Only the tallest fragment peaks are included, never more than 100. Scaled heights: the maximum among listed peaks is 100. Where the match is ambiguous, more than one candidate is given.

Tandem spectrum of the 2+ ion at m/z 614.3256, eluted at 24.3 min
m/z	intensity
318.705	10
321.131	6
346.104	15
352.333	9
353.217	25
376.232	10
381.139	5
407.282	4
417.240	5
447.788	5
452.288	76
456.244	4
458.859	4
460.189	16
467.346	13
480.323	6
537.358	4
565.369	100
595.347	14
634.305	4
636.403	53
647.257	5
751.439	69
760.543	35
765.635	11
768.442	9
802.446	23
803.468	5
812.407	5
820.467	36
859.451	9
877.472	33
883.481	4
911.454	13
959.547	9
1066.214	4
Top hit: (+57.02)-VPVVIADC(+57.02)GQL (0.75)
Ions assigned: 353.217 b_3 | 452.288 b_4 | 460.189 y_4-17 | 565.369 b_5 | 595.347 PVVIAD internal | 636.403 b_6 | 751.439 b_7 | 911.454 b_8

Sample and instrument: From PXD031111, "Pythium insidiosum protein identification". Sampled organism(s): Pythium sp. PV So7. Conditions of this sample: strain: Pi-S; material: cell-free culture filtrate; medium: Sabouraud dextrose broth; time: 7 days; treatment: 37 °C (body temperature). Proteins were cut into peptides with trypsin. The mass spectrometer used for acquisition was Bruker Daltonics micrOTOF series.